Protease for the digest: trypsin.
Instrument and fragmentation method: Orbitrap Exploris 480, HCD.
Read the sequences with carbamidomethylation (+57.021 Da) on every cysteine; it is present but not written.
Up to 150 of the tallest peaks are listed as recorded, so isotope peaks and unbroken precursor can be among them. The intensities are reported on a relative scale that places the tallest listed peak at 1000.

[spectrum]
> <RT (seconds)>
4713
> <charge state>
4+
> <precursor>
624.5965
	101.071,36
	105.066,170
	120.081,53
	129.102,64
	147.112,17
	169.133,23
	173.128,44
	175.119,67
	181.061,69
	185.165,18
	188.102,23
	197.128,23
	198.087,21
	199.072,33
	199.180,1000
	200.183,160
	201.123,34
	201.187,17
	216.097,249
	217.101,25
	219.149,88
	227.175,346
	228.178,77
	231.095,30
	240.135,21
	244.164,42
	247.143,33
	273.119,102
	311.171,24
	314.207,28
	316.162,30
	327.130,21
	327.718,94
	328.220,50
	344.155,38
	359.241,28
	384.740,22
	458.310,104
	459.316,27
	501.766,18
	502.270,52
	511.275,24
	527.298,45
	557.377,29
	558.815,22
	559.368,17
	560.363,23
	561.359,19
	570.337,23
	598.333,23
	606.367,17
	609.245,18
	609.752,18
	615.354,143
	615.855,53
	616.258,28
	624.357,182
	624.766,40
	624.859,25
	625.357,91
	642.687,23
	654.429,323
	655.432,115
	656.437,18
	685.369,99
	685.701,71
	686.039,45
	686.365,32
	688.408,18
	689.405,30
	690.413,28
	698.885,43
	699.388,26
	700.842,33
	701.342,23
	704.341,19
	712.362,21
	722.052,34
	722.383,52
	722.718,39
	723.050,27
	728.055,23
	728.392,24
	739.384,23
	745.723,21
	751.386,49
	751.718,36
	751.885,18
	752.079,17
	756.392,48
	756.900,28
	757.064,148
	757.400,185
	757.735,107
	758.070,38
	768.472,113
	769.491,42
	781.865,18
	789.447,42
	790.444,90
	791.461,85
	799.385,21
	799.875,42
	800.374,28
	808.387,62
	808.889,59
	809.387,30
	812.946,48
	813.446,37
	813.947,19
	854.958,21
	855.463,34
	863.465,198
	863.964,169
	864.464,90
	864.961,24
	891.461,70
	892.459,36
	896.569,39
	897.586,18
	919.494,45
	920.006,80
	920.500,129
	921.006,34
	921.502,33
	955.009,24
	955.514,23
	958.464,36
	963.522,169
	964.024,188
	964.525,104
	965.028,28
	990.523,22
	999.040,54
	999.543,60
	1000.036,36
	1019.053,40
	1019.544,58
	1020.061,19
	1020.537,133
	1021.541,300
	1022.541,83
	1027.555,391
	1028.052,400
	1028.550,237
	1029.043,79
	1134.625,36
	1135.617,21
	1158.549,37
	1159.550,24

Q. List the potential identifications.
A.
1) LISQGASITIDRDNDKNPVVALR [very high]

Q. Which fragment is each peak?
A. 175.12 is y1 +R; 359.24 is y3 +AL; 458.31 is y4 +V; 557.38 is y5 +V; 654.43 is y6 +P; 327.72 is y6^2; 768.47 is y7 +N; 384.74 is y7^2; 896.57 is y8 +K; 698.89 is y12^2; 756.39 is y13^2 +D; 812.95 is y14^2 +I; 863.47 is y15^2 +T; 920.01 is y16^2 +I; 963.52 is y17^2 +S; 642.69 is y17^3; 999.04 is y18^2 +A; 1027.56 is y19^2 +G; 685.37 is y19^3; 728.06 is y20^3 +Q; 757.06 is y21^3 +S; 227.18 is b2 +LI; 314.21 is b3 +S; 854.96 is y15-17^2; 955.01 is y17-17^2; 990.52 is y18-17^2; 199.18 is a2; 169.13 is PV-28 internal; 173.13 is IS-28 internal; 188.10 is SQ-28 internal; 197.13 is PV internal; 198.09 is SQ-18 internal; 201.12 is IS internal; 216.10 is SQ internal; 273.12 is SQG internal; 311.17 is NPV internal; 328.22 is ITI internal; 344.16 is SQGA internal; 101.07 is immonium Q; 200.18 is a2 13C; 201.19 is a2 13C2; 217.10 is SQ internal 13C; 228.18 is b2 13C; 459.32 is y4 13C; 655.43 is y6 13C; 656.44 is y6 13C2; 685.70 is y19^3 13C; 686.04 is y19^3 13C2; 699.39 is y12^2 13C; 728.39 is y20^3 13C; 756.90 is y13^2 13C; 757.40 is y21^3 13C; 757.74 is y21^3 13C2; 758.07 is y21^3 13C3; 813.45 is y14^2 13C; 813.95 is y14^2 13C2; 855.46 is y15-17^2 13C; 863.96 is y15^2 13C; 864.46 is y15^2 13C2; 864.96 is y15^2 13C3; 920.50 is y16^2 13C; 921.01 is y16^2 13C2; 921.50 is y16^2 13C3; 955.51 is y17-17^2 13C; 964.02 is y17^2 13C; 964.53 is y17^2 13C2; 965.03 is y17^2 13C3; 999.54 is y18^2 13C; 1000.04 is y18^2 13C2; 1028.05 is y19^2 13C; 1028.55 is y19^2 13C2; 1029.04 is y19^2 13C3

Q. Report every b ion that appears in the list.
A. b2 and b3.

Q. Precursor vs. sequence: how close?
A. From the calculated m/z, 624.5949, an error of +2.6 ppm follows.

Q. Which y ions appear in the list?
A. y1, y3, y4, y5, y6, y7, y8, y12, y13, y14, y15, y16, y17, y18, y19, y20 and y21.

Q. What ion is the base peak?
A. Peak at m/z 199.180, assigned a2: the first 2 residues (LI), charge 1+, minus CO.